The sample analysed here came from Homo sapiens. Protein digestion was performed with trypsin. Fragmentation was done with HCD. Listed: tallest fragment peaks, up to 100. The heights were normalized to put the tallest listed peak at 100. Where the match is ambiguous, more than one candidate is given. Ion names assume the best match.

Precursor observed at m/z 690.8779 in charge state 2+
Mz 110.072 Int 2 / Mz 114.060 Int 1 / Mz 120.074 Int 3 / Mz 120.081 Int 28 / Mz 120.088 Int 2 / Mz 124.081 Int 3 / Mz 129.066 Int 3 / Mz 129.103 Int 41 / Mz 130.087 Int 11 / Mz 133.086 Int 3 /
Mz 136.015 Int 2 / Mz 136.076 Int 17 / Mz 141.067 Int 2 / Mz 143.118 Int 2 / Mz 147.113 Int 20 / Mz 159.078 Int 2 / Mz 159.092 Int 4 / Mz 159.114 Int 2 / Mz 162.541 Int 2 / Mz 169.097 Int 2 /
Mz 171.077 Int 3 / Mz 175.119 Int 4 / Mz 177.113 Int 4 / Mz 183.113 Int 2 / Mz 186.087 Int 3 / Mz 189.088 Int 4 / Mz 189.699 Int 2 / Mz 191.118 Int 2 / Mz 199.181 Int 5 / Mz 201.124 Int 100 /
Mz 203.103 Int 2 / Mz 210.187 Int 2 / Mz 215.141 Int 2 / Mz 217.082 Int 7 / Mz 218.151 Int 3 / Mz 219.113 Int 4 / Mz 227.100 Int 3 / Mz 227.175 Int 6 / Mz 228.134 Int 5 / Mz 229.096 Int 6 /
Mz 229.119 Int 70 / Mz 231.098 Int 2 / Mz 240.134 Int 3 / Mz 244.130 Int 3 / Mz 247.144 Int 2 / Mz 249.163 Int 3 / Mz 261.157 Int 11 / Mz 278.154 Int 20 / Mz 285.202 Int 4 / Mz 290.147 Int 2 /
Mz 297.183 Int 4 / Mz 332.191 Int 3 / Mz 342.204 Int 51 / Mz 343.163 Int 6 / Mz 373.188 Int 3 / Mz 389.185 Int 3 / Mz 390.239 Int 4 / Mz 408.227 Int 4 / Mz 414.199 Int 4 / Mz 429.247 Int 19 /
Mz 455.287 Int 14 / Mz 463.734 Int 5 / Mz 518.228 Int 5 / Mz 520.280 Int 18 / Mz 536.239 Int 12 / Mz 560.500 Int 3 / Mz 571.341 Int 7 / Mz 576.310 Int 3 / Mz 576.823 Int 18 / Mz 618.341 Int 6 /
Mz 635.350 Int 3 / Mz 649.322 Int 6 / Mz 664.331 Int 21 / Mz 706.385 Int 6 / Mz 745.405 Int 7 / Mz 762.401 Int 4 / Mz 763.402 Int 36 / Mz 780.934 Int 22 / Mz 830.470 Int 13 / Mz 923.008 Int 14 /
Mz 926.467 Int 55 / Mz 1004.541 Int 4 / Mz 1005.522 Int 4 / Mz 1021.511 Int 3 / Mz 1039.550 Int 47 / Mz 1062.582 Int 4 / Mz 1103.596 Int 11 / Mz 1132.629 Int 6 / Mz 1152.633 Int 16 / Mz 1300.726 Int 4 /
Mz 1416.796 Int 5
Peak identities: 147.113 is y1+ +K; 278.154 is y2+ +M; 536.239 is y4+ +EE; 664.331 is y5+ +K; 763.402 is y6+ +V; 926.467 is y7+ +Y; 463.734 is y7++; 1039.550 is y8+ +L; 520.280 is y8++; 1152.633 is y9+ +I; 576.823 is y9++; 229.119 is b2+ +DI; 342.204 is b3+ +I; 455.287 is b4+ +L; 1103.596 is b9+; 129.103 is y1-H2O+; 130.087 is y1-NH3+; 389.185 is y3-H2O+; 518.228 is y4-H2O+; 201.124 is a2+; 199.181 is internal II-CO; 227.175 is internal II; 390.239 is internal ILY; 136.076 is imm. Y
What it could be:
#1 DIILYVKEEMK (almost certain, 99%)
Formula: C63H105N13O19S; Backbone bonds with an ion: 8 of 10; Stretches of unproven order: D1-I2